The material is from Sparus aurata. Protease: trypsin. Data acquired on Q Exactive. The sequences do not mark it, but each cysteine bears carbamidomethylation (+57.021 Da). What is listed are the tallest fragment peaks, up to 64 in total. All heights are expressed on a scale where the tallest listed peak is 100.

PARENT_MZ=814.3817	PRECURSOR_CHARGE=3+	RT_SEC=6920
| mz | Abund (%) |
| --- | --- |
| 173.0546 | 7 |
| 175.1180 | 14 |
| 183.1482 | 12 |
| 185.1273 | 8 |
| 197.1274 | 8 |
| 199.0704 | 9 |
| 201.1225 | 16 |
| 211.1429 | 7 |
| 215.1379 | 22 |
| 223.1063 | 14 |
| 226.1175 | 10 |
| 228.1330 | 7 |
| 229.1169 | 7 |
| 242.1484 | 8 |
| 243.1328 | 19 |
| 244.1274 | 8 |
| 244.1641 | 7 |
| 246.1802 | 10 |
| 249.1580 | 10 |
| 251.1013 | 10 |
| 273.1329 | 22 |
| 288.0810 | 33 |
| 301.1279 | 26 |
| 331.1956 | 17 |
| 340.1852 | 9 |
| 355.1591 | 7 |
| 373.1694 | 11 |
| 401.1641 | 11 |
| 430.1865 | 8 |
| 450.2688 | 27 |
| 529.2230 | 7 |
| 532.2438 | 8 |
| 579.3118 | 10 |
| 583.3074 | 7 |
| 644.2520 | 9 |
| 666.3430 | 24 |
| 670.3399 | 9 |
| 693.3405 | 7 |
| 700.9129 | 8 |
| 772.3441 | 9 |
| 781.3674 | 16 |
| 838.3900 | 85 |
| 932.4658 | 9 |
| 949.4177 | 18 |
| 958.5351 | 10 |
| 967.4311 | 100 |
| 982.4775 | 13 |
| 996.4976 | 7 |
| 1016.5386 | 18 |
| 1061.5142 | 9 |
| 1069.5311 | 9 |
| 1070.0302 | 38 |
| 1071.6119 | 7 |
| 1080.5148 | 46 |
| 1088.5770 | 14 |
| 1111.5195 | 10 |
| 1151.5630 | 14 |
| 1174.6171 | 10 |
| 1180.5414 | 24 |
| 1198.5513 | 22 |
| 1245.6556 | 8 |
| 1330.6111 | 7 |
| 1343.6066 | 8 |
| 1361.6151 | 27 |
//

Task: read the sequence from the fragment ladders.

Given a precursor m/z of 814.3817 and a charge of 3+, the neutral mass equals 2440.123 Da.

The y ladder begins at 19.018 (water plus a proton) and is read from the C-terminus:
y2 246.1802: +227.1624 = a mass that would fit K + V
y4 450.2688: +204.0886 = a mass that would fit F + G
y5 579.3118: +129.0430 = E
y6 666.3430: +87.0312 = S
y7 781.3674: +115.0244 = D
y8 838.3900: +57.0226 = G
y9 967.4311: +129.0411 = E
y10 1080.5148: +113.0837 = L/I
y12 1330.6111: +250.0963 = a mass that would fit S + Y
From the end of the y ladder to the whole peptide (MH+): 1110.52 = residues not identified by this step

Stepping through the b ions from the N-terminus, beginning from a proton (1.007):
b2 173.0546: +172.0473 = a mass that would fit D + G
b3 288.0810: +115.0264 = D
b4 401.1641: +113.0831 = L/I
b5 529.2230: +128.0589 = Q
b6 644.2520: +115.0290 = D
b7 772.3441: +128.0921 = K
b9 982.4775: +210.1334 = a mass that would fit L/I + P
b10 1111.5195: +129.0420 = E
b11 1198.5513: +87.0318 = S
b12 1361.6151: +163.0638 = Y

Putting the steps together: <gap 172.0473>DLQDK<gap 210.1334>ESYLEGDSE<gap 204.0886><gap 227.1624>. This is not a full sequence. L = Leu or Ile.

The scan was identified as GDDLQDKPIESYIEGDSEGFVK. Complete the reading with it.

172.0473 Da is GD, whose residues add up to 172.048.
210.1334 Da is PI, whose residues add up to 210.137.
204.0886 Da is GF, whose residues add up to 204.090.
227.1624 Da is VK, whose residues add up to 227.163.
The peptide's calculated mass is 2440.128 Da.

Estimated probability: 0.99
Peak labels: 246.1802 = y2, 197.1274 = y3²⁺, 450.2688 = y4, 579.3118 = y5, 666.3430 = y6, 781.3674 = y7, 838.3900 = y8, 967.4311 = y9, 1080.5148 = y10, 1330.6111 = y12, 173.0546 = b2, 288.0810 = b3, 401.1641 = b4, 529.2230 = b5, 644.2520 = b6, 772.3441 = b7, 982.4775 = b9, 1111.5195 = b10, 1198.5513 = b11, 1361.6151 = b12, 949.4177 = y9-H2O, 532.2438 = y10-NH3²⁺, 1180.5414 = b11-H2O, 1343.6066 = b12-H2O, 373.1694 = a4, 183.1482 = int PI-CO, 201.1225 = int DL-CO, 211.1429 = int PI, 215.1379 = int IE-CO, 223.1063 = int SY-CO, 229.1169 = int DL, 242.1484 = int LQ, 243.1328 = int IE, 244.1274 = int DK, 251.1013 = int SY, 340.1852 = int PIE